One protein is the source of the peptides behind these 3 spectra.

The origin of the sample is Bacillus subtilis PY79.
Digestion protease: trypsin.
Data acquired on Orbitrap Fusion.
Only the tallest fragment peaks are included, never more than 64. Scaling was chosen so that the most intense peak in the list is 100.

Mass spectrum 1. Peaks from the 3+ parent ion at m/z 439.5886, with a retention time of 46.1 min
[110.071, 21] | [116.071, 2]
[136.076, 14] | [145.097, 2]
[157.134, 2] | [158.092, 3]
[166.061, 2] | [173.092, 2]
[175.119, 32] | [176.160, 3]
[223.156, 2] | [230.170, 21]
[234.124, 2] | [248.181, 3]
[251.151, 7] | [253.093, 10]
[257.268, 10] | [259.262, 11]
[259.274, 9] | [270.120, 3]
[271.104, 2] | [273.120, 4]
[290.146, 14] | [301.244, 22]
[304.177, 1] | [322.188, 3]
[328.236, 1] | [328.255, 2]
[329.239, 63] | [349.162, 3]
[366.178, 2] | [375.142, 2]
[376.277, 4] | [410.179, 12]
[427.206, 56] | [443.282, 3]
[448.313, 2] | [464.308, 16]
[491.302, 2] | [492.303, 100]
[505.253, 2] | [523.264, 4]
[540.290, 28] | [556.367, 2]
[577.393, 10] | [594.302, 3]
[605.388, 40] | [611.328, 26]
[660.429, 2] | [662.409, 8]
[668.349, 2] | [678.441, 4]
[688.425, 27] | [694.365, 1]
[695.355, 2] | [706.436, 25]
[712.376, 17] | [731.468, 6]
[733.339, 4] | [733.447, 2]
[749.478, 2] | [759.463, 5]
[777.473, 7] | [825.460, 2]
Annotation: y1 175.119, y2 290.146, y3 427.206, y4 540.290, y5 611.328, y6 712.376, y7 825.460, b1 329.239, b2 492.303, b3 605.388, b4 706.436, b5 777.473, y1-17 158.092, y2-17 273.120, y3-17 410.179, y4-17 523.264, y5-17 594.302, y6-18 694.365, y6-17 695.355, b4-18 688.425, b5-18 759.463, a1 301.244, a2 464.308, a3 577.393, a4 678.441, a5 749.478, int(TA-28) 145.097, int(TA) 173.092, int(LH-28) 223.156, int(LH) 251.151, int(HD) 253.093, int(ALH) 322.188, int(LHD) 366.178, immonium H 110.071, immonium Y 136.076, tag ion 230.170
Candidate peptides:
- (+229.16)-VYLTALHDR (99%)

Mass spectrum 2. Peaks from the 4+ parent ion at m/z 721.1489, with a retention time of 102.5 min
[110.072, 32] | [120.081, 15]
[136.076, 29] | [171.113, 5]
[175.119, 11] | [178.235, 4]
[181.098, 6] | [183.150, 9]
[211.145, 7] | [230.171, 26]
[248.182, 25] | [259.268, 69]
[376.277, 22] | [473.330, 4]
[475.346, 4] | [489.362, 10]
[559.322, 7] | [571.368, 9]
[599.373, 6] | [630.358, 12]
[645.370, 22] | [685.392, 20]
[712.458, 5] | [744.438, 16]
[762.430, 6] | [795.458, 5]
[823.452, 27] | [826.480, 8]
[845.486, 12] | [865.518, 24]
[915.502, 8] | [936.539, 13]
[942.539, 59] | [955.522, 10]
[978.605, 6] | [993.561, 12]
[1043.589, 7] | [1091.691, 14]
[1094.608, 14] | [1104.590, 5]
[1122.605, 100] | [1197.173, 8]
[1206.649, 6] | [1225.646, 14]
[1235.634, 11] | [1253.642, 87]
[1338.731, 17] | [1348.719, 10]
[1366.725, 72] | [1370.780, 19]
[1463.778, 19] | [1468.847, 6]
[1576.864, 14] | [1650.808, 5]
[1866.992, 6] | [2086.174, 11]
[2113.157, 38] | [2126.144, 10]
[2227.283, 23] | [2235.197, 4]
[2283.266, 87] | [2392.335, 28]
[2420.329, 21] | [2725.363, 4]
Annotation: y1 175.119, y6 645.370, y7 744.438, y8 845.486, y9 942.539, y10 1043.589, y11 1206.649, b3 571.368, b5 823.452, b6 936.539, b7 993.561, b8 1122.605, b9 1253.642, b10 1366.725, b11 1463.778, b12 1576.864, b8-18 1104.590, b9-18 1235.634, b10-18 1348.719, a5 795.458, a8 1094.608, a9 1225.646, a10 1338.731, int(LG) 171.113, int(LP-28) 183.150, int(LP) 211.145, immonium H 110.072, immonium Y 136.076, tag ion 230.171
Candidate peptides:
- (+229.16)-LLN(+0.98)DHLGEMLPIVYTPTVGTAIQR (95%)

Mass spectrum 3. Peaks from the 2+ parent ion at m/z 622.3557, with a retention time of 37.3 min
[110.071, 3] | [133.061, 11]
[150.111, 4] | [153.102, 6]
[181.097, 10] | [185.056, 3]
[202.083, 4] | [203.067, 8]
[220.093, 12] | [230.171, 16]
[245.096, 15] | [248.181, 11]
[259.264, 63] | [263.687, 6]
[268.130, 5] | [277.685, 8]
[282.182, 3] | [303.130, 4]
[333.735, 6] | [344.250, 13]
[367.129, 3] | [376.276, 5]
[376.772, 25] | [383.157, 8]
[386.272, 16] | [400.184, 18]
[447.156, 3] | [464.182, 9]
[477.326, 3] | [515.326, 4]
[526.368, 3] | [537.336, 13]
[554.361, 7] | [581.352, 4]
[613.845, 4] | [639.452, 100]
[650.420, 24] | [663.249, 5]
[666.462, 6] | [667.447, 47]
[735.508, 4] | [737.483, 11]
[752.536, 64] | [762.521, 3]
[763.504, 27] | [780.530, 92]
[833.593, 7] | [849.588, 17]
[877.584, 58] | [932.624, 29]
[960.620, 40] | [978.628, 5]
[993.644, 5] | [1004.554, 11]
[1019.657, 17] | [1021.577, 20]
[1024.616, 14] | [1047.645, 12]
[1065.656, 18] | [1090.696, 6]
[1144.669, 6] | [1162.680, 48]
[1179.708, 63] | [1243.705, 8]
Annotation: y1 133.061, y2 220.093, y3 367.129, y4 464.182, b1 386.272, b3 554.361, b4 667.447, b5 780.530, b6 877.584, b7 1024.616, y2-18 202.083, y2-17 203.067, y3-64 303.130, y4-64 400.184, y4-17 447.156, b3-17 537.336, b4-17 650.420, b5-18 762.521, b5-17 763.504, b7-64 960.620, a3 526.368, a4 639.452, a5 752.536, a6 849.588, precursor-17^2 613.845, precursor 1243.705, int(PAI) 282.182, tag ion 230.171
Candidate peptides:
- (+229.16)-RPAILPM(+15.99)SN (99%)

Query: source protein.
NAD-dependent malic enzyme 3 (malS, O34389).

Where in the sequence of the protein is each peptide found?
VYLTALHDR (76-84), LLNDHLGEMLPIVYTPTVGTAIQR (92-115), RPAILPMSN (415-423).

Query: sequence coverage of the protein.
Together they cover 42 out of 566 residues (7%).